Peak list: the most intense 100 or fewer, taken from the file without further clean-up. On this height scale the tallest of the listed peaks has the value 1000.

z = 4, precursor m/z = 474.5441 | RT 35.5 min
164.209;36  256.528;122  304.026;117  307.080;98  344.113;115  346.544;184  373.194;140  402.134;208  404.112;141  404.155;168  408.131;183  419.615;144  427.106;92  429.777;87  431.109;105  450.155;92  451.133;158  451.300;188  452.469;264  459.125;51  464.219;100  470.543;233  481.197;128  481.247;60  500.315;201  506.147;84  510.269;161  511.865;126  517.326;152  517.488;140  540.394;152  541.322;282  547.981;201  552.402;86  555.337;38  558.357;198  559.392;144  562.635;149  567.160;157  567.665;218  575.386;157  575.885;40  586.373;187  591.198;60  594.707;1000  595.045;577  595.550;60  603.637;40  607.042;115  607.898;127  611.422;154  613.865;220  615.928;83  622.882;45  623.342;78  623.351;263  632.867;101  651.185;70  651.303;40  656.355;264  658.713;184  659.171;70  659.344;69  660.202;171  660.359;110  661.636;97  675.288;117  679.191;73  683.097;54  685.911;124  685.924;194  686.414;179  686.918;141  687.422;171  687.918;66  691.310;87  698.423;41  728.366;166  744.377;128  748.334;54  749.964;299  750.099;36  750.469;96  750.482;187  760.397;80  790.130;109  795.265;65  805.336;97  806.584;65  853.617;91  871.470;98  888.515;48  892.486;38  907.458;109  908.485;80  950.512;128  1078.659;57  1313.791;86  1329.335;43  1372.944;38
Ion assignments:
y4 510.269
y5 +L 623.351
y6 +H 760.397
y7 +K 888.515
y11^2+ 685.911
y12^2+ +K 749.964
y12^3+ 500.315
y15^3+ +GII 594.707
y7-NH3 871.470
y15^3+ iso1 595.045
y11^2+ iso1 686.414
y11^2+ iso2 686.918
y11^2+ iso3 687.422
y12^2+ iso1 750.469
Plausible peptides: {"(+42.01)-AGIIKKQILKHLSRFT": "90%"}
Modifications: acetylation on the N-terminus | Chemical formula: C88H151N25O21 | Calculated monoisotopic mass: 1894.1516 Da | Precursor mass error: -2.3 ppm | Share of listed intensity explained: 25% | Bonds covered: 7 of 15 | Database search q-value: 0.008 | Precursor neutral mass: 1894.147 Da

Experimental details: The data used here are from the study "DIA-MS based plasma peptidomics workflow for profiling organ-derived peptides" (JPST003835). Sample source (organism): Mus musculus. Experimental condition: material: liver; extract: endogenous peptide extract. Was there a digestion step? No, the peptides were measured without protease treatment. The spectra were recorded on timsTOF HT.